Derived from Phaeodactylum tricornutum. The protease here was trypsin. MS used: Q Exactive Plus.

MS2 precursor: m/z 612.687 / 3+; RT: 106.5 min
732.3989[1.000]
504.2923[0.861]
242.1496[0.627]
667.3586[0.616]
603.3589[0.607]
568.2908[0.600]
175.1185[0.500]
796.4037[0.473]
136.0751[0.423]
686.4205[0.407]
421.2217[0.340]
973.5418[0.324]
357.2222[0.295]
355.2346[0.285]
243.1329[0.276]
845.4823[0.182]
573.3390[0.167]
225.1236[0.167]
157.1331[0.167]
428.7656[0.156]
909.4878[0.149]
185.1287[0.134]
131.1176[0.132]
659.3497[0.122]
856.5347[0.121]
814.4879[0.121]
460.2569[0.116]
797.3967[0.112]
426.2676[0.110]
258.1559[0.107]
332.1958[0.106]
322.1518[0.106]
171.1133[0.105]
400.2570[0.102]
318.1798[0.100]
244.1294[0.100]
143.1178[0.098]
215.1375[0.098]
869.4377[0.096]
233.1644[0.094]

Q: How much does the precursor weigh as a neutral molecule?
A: Taking the proton mass 1.00728 off the m/z and then multiplying by 3 gives 1835.039 Da.

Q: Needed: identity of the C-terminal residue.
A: Arginine, i.e. R.

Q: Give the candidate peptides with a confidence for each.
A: LQLLAFIGALEVFVM[Oxidation]R
Reliability: confident, 99%

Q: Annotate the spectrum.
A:
- int. IG-CO, 143.12
- int. LA-CO, 157.13
- int. IG, 171.11
- y1, 175.12
- int. LA, 185.13
- int. LE-CO, 215.14
- b2-NH3, 225.12
- b2, 242.15
- int. LE, 243.13
- y2-CH4SO, 258.16
- int. FIG, 318.18
- y2, 322.15
- int. LAF, 332.20
- b3, 355.23
- y3-CH4SO, 357.22
- y3, 421.22
- int. QLLA, 426.27
- y4-CH4SO, 504.29
- y4, 568.29
- y5-CH4SO, 603.36
- y5, 667.36
- b6, 686.42
- y13-H2O^2+, 732.40
- y6, 796.40
- y7-CH4SO, 845.48
- b8, 856.53
- y7, 909.49
- y9-CH4SO, 973.54